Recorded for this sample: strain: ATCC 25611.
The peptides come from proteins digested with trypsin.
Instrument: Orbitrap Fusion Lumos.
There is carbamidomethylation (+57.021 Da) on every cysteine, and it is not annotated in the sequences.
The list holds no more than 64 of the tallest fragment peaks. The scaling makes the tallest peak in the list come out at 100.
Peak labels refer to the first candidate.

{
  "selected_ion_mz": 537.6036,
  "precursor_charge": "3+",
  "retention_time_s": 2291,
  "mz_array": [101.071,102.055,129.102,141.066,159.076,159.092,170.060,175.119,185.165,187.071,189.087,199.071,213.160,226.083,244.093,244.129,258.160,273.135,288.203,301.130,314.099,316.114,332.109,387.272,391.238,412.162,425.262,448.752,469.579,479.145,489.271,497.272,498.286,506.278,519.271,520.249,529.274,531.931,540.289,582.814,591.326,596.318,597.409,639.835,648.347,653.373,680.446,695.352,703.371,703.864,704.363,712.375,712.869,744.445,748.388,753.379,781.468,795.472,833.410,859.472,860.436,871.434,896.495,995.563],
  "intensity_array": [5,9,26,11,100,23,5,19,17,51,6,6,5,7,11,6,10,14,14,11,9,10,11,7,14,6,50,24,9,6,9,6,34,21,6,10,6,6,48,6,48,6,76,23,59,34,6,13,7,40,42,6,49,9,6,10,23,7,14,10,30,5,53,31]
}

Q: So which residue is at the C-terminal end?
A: Arginine, symbol R.

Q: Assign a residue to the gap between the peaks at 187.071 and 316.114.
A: The distance between the peaks is 129.043, which fits the residue mass of glutamine (Q) with deamidation, 129.043.

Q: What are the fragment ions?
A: y1 +R = 175.12 | y2 +L = 288.20 | y3 +H = 425.26 | y4 +D = 540.29 | y5 +I = 653.37 | y6 +K = 781.47 | y6 2+ = 391.24 | y7 +D = 896.50 | y7 2+ = 448.75 | y8 +V = 995.56 | y8 2+ = 498.29 | y9 2+ +W = 591.33 | y10 2+ +N = 648.35 | y11 2+ +Q[Deamidated] = 712.87 | y12 2+ +A = 748.39 | b2 +DA = 187.07 | b3 +Q[Deamidated] = 316.11 | y9-NH3 2+ = 582.81 | y10-NH3 2+ = 639.84 | y11-H2O 2+ = 703.86 | a2 = 159.08 | precursor-NH3 3+ = 531.93 | int(Q[Deamidated]N) = 244.09 | int(DK) = 244.13 | int(NW-CO) = 273.14 | int(NW) = 301.13 | int(WVDK) = 529.27 | immonium W = 159.09 | y11-H2O 2+ isotope = 704.36

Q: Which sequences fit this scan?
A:
- DAQ[Deamidated]NWVDKIDHLR - 0.98